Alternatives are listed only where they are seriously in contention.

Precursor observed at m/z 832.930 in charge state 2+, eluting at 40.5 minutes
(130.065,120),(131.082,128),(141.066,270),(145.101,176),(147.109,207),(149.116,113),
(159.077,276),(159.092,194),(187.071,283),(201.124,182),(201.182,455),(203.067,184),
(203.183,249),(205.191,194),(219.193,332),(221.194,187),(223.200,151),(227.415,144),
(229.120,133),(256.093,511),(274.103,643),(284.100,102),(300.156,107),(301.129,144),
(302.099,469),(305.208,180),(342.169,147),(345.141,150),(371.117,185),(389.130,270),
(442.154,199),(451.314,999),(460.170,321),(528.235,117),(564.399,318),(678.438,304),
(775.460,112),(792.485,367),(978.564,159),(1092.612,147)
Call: ASDADLNWNNLK[iTRAQ8plex]
Confidence in the match: near certain, 99%
Also possible: none
Calculated mass: 1663.8473 Da
Bond coverage: 10 of 11
Neutral mass: 1663.845 Da
Annotation: 451.314 y1, 564.399 y2, 678.438 y3, 792.485 y4, 978.564 y5, 1092.612 y6, 159.077 b2, 274.103 b3, 345.141 b4, 460.170 b5, 775.460 y4-NH3, 141.066 b2-H2O, 256.093 b3-H2O, 442.154 b5-H2O, 131.082 a2, 187.071 internal-DA, 201.124 internal-DL-CO, 203.067 internal-SD, 229.120 internal-DL, 300.156 internal-ADL, 301.129 internal-NW, 302.099 internal-DAD, 389.130 internal-SDAD, 159.092 imm W

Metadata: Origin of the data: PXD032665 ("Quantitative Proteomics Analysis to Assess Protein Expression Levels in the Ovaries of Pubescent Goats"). The sample was taken from Capra hircus. Sample conditions: strain: Anhui white goat; material: ovary; itraq mix: prepubertal and pubertal ovaries. Digestion was done with trypsin. The instrument used was Q Exactive HF.